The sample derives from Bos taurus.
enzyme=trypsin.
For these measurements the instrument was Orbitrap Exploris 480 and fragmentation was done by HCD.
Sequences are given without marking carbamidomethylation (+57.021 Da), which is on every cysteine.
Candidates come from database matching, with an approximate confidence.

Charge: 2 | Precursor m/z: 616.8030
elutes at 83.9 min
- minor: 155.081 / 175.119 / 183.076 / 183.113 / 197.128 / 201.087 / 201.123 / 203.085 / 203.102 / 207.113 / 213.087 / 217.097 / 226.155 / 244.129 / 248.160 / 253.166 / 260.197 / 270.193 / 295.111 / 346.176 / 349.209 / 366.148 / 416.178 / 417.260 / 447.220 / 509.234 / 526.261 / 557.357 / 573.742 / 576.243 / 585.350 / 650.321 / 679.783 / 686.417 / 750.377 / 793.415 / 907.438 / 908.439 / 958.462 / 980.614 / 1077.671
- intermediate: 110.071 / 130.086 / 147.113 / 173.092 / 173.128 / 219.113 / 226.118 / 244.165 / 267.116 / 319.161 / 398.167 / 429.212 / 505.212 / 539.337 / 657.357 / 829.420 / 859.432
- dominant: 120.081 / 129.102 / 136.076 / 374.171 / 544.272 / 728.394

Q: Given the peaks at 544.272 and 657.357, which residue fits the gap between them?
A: The gap comes to 113.085. The residue that fits is leucine or isoleucine (L/I), residue mass 113.084.

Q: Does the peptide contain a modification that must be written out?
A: Yes, as follows: cyclisation to pyroglutamate on the N-terminus.

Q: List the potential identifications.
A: (-17.03)-QVYMALPQGDK (firm)

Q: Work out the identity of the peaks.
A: 147.113 -> y1+, 319.161 -> y3+, 447.220 -> y4+, 544.272 -> y5+, 657.357 -> y6+, 728.394 -> y7+, 859.432 -> y8+, 374.171 -> b3+, 505.212 -> b4+, 576.243 -> b5+, 129.102 -> y1-H2O+, 130.086 -> y1-NH3+, 244.129 -> y2-H2O+, 429.212 -> y4-H2O+, 526.261 -> y5-H2O+, 183.113 -> a2+, 346.176 -> a3+, 203.085 -> MA internal, 226.118 -> PQ internal, 267.116 -> YM-CO internal, 295.111 -> YM internal, 366.148 -> YMA internal, 398.167 -> PQGD internal, 136.076 -> immonium Y

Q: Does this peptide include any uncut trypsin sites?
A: No site was missed.

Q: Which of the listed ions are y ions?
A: y1, y3, y4, y5, y6, y7 and y8.